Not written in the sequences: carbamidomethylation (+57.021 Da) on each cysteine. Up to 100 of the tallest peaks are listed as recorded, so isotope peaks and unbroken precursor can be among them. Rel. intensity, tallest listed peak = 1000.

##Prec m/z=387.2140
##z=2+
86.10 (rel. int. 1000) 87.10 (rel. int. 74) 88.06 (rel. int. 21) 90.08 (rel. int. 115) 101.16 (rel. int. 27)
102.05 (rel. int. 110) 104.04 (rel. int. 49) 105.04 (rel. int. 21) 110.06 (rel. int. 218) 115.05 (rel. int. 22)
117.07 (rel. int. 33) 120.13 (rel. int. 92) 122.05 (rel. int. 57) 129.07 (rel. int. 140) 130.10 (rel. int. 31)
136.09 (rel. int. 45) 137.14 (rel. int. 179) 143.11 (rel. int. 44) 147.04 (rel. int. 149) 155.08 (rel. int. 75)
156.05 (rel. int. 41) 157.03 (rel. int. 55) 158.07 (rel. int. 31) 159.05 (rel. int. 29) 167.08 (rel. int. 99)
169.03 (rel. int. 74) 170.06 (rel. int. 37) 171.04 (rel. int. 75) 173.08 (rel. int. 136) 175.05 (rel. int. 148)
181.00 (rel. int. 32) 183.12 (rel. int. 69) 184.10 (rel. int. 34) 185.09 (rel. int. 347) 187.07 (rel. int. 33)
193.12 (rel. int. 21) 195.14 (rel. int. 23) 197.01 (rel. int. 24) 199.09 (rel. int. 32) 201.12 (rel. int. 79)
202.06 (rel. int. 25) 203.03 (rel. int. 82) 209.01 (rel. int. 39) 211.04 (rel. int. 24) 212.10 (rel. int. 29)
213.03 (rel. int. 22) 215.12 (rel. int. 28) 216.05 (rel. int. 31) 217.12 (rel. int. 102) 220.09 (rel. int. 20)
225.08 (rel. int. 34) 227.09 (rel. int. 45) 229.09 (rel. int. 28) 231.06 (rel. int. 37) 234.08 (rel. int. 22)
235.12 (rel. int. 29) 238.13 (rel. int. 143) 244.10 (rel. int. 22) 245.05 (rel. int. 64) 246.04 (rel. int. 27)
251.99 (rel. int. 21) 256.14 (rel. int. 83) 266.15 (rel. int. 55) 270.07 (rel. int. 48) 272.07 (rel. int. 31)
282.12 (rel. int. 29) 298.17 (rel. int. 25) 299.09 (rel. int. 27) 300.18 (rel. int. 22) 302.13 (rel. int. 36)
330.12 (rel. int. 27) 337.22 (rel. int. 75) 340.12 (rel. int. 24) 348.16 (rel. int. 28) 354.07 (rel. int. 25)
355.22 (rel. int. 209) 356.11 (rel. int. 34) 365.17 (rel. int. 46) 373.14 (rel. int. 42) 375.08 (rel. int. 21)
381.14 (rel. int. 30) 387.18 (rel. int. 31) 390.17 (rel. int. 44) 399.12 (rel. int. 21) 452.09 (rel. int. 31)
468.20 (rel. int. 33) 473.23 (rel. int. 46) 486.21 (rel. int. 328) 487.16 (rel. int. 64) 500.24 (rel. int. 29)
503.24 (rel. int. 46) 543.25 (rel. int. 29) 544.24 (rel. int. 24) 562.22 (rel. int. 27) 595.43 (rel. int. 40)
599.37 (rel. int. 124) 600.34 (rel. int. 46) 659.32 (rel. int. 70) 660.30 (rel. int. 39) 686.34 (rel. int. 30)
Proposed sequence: SSLMVAR[Label:13C(6)15N(4)] 0.99
PTMs: a heavy SILAC label on R7
Cleavages seen: 6 of 6
From protein: A-kinase anchor protein 8-like (AKAP8L, Q9ULX6)
Protein positions: 521-527
Organism: Homo sapiens
Observed mass: 772.413 Da
Residues the ladder does not order: none
Fragment annotation: 185.09 -> y1, 256.14 -> y2, 355.22 -> y3, 486.21 -> y4, 599.37 -> y5, 686.34 -> y6, 175.05 -> b2, 167.08 -> y1-H2O, 238.13 -> y2-H2O, 337.22 -> y3-H2O, 157.03 -> b2-H2O, 500.24 -> b5-H2O, 147.04 -> a2, 86.10 -> Imm-L/I, 104.04 -> Imm-M, 356.11 -> y3 isotope, 487.16 -> y4 isotope, 600.34 -> y5 isotope

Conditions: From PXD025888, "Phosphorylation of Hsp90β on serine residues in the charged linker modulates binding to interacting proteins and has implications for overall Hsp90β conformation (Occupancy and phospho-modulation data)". The sample derives from Homo sapiens. The experiment used Orbitrap Fusion as its mass spectrometer. Fragment tolerance: 0.5 m/z.